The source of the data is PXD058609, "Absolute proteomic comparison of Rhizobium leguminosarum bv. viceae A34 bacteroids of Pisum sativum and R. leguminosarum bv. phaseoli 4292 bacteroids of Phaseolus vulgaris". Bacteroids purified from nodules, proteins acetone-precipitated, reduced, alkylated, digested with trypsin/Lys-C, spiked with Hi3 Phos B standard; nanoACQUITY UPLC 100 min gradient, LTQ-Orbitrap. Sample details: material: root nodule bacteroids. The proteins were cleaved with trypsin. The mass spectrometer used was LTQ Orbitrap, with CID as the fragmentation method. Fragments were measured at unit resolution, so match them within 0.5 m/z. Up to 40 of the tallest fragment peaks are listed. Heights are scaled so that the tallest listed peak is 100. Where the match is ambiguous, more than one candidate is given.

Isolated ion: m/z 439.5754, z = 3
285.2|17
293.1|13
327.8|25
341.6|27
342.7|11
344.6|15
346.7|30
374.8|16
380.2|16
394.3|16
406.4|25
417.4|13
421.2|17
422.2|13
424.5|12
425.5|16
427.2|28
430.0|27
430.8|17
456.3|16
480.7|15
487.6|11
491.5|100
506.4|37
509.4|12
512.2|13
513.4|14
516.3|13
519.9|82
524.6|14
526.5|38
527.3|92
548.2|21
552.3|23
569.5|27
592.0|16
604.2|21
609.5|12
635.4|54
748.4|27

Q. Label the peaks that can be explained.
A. 506.4 [y4], 635.4 [y5], 748.4 [y6], 374.8 [y6(2+)], 456.3 [b5], 569.5 [b6], 285.2 [b6(2+)], 406.4 [b8(2+)]

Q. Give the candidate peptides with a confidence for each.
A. KAGAQLLEPMMK
Confidence: 99%
Next best: none in contention

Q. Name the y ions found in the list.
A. y4, y5 and y6.

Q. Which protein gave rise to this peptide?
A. Elongation factor G (fusA, B5ZYT2, Rhizobium leguminosarum), residues 600 to 611.

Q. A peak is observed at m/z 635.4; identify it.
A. The annotation at m/z 635.4 is y5, which stands for the last 5 residues (EPMMK), charge 1+.

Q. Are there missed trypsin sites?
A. Count: 1. Location: after K1.